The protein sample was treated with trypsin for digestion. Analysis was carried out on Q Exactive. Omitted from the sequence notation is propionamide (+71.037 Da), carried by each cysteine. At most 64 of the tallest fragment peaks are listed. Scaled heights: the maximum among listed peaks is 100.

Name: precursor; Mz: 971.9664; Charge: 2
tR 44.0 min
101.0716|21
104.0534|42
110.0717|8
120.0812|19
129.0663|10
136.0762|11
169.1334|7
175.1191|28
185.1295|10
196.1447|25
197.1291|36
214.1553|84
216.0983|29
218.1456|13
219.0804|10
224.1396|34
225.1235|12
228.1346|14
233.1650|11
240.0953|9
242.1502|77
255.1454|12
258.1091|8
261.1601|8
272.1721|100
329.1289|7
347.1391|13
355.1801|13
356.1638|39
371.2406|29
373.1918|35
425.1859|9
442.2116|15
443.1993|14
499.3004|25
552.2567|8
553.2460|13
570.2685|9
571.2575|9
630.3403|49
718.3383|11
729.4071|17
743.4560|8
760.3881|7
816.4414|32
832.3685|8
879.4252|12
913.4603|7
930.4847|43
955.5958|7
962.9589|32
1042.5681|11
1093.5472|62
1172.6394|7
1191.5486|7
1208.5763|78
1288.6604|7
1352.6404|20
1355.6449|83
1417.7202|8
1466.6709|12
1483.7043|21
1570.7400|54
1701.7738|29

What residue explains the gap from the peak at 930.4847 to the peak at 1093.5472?
The difference is 163.0625, which corresponds to tyrosine (Y), residue mass 163.0633.

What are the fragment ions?
y1 175.1191; y2 272.1721; y3 371.2406; y4 499.3004; y5 630.3403; y6 729.4071; y7 816.4414; y8 930.4847; y9 1093.5472; y10 1208.5763; y11 1355.6449; y12 1483.7043; y13 1570.7400; y14 1701.7738; b2 242.1502; b3 373.1918; y2-NH3 255.1454; y8-NH3 913.4603; y10-NH3 1191.5486; y12-NH3 1466.6709; b2-H2O 224.1396; b2-NH3 225.1235; b3-H2O 355.1801; b3-NH3 356.1638; b4-H2O 442.2116; b4-NH3 443.1993; b5-H2O 570.2685; b5-NH3 571.2575; b7-H2O 832.3685; a1 101.0716; a2 214.1553; parent-H2O++ 962.9589; internal VP-CO 169.1334; internal VP 197.1291; internal SQ 216.0983; internal MS 219.0804; internal QV 228.1346; internal MSQ-H2O 329.1289; internal MSQ 347.1391; imm M 104.0534; imm F 120.0812; imm Y 136.0762

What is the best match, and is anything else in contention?
QLMSQFDYNSVMQVPR (prob. 0.99)

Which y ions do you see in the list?
y1, y2, y3, y4, y5, y6, y7, y8, y9, y10, y11, y12, y13 and y14.

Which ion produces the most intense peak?
Ion y2 is the peak at m/z 272.1721: the last 2 residues (PR), charge 1+.

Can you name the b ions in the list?
b2 and b3.

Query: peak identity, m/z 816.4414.
m/z 816.4414: y7, the last 7 residues (SVMQVPR), charge 1+.